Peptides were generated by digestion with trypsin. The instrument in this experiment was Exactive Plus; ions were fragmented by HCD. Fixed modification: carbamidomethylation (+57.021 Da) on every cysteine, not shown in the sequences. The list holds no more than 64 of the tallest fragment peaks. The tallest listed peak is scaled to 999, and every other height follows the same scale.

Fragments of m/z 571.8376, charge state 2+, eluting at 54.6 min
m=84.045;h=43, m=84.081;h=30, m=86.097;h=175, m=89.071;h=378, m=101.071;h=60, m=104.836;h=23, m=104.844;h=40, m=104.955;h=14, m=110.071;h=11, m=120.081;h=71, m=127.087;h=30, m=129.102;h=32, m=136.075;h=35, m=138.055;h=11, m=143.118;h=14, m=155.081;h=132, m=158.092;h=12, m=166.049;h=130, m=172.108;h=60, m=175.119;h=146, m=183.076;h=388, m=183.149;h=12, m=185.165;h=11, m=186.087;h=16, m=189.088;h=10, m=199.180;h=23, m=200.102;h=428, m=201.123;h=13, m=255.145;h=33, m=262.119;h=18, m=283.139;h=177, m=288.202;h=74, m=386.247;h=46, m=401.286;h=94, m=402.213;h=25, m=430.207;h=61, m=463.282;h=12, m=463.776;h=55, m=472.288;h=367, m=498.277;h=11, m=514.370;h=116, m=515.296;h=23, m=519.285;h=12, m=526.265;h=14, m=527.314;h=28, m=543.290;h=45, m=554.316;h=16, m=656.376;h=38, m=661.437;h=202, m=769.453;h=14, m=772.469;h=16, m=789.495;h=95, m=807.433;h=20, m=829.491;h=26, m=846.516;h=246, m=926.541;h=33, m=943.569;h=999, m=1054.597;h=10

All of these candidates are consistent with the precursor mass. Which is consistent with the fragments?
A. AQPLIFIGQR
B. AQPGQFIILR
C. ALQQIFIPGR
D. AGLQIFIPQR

Answer: B
Tally of matched b and y ions: 5 for A, 10 for B, 1 for C and 1 for D.

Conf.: high
Explained peaks:
ion	m/z
immonium Q-NH3	84.045
immonium L/I	86.097
immonium Q	101.071
immonium F	120.081
int(PG-CO)	127.087
int(PG)	155.081
y1-NH3+	158.092
a2+	172.108
y1+	175.119
b2-NH3+	183.076
int(GQ)	186.087
b2+	200.102
int(QPG)	283.139
y2+	288.202
y3+	401.286
int(PGQF)	430.207
y8-NH3++	463.776
y8++	472.288
y4+	514.370
int(PGQFI)	543.290
int(PGQFII)	656.376
y5+	661.437
y6-NH3+	772.469
y6+	789.495
y7-NH3+	829.491
y7+	846.516
y8-NH3+	926.541
y8+	943.569
y9-NH3+	1054.597